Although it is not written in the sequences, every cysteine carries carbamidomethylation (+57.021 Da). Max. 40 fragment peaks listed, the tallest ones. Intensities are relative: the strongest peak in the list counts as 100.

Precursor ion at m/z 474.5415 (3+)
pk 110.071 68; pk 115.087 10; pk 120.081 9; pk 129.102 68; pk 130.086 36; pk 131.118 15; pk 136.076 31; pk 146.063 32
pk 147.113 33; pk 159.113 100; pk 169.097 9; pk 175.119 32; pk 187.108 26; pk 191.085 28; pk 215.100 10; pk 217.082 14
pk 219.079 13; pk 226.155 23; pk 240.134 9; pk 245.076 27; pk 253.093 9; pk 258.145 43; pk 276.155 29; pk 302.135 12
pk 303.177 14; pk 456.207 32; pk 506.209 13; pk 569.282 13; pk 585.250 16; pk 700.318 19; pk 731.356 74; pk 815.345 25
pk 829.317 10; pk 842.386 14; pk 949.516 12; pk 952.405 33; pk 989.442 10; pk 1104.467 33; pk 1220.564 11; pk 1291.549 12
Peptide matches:
#1 MSVDEEPKDDEK - 0.99
Theoretical neutral mass: 1420.6028 Da
Precursor error: -0.1 ppm
Matched intensity: 44%
Protein: Chromodomain-helicase-DNA-binding protein Mi-2 homolog isoform X1 (LOC118266664, A0A2H1WZF7)
Residues: 1629-1640
Species: Spodoptera frugiperda
Order not shown by the fragments: M1-S2, P7-K8
Annotated peaks: 731.356 -> y6, 129.102 -> y1-H2O, 258.145 -> y2-H2O, 130.086 -> y1-NH3, 147.113 -> y1, 1104.467 -> y9, 456.207 -> int PKDD, 276.155 -> y2, 191.085 -> a2, 585.250 -> int PKDDE, 842.386 -> y7-H2O, 219.079 -> b2, 506.209 -> y4, 302.135 -> int SVD, 989.442 -> y8

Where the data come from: Organisms in this study: Spodoptera frugiperda and Trichoplusia ni. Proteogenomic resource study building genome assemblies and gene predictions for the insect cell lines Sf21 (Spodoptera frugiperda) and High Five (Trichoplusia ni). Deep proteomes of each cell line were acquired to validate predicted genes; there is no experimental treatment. Digestion enzyme: trypsin. Fragment m/z values are singly charged equivalents where a charge could be assigned, and as recorded otherwise.